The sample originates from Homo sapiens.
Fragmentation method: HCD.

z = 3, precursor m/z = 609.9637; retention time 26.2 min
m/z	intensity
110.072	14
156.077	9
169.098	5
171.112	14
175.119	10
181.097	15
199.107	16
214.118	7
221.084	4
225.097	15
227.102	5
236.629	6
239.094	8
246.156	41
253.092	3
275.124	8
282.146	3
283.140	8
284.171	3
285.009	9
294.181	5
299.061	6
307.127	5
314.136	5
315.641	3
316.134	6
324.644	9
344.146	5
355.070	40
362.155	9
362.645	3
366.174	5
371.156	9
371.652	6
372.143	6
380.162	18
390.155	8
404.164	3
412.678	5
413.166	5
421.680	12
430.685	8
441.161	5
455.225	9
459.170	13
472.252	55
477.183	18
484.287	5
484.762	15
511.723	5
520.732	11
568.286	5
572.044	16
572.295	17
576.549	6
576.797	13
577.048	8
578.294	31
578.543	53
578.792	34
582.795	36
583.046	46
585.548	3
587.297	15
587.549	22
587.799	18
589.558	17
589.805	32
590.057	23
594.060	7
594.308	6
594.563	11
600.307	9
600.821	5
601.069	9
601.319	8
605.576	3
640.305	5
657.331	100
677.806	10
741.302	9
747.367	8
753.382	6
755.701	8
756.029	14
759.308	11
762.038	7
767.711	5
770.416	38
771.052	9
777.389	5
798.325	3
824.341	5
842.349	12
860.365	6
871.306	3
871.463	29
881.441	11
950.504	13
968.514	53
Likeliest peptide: N[Deamidated]HHSPGQTPTLGQPEAR (prob. 99%)
Modified residues: deamidation on N1
Chemical formula: C76H118N26O27
Theoretical neutral mass: 1826.8660 Da
Error: +1.8 ppm
Matched intensity: 49%
Bonds covered: 13 of 16
Precursor neutral mass: 1826.869 Da
Ions assigned:
m/z 110.072: immonium H
m/z 171.112: internal LG
m/z 175.119: y1
m/z 181.097: internal TP-H2O
m/z 199.107: internal TP
m/z 225.097: a2
m/z 227.102: internal PE
m/z 236.629: y4²⁺
m/z 239.094: b4²⁺
m/z 246.156: y2
m/z 253.092: b2
m/z 275.124: internal HH
m/z 283.140: internal PGQ
m/z 307.127: b6-H2O²⁺
m/z 316.134: b6²⁺
m/z 362.155: a3
m/z 371.156: b7-H2O²⁺
m/z 371.652: b7-NH3²⁺
m/z 372.143: b3-H2O
m/z 380.162: b7²⁺
m/z 390.155: b3
m/z 421.680: b8-H2O²⁺
m/z 430.685: b8²⁺
m/z 455.225: y4-NH3
m/z 459.170: b4-H2O
m/z 472.252: y4
m/z 477.183: b4
m/z 484.762: y9²⁺
m/z 520.732: b10-H2O²⁺
m/z 600.307: y5
m/z 640.305: y6-NH3
m/z 657.331: y6
m/z 741.302: b7-H2O
m/z 753.382: y7-NH3
m/z 759.308: b7
m/z 770.416: y7
m/z 842.349: b8-H2O
m/z 860.365: b8
m/z 871.463: y8
m/z 950.504: y9-H2O
m/z 968.514: y9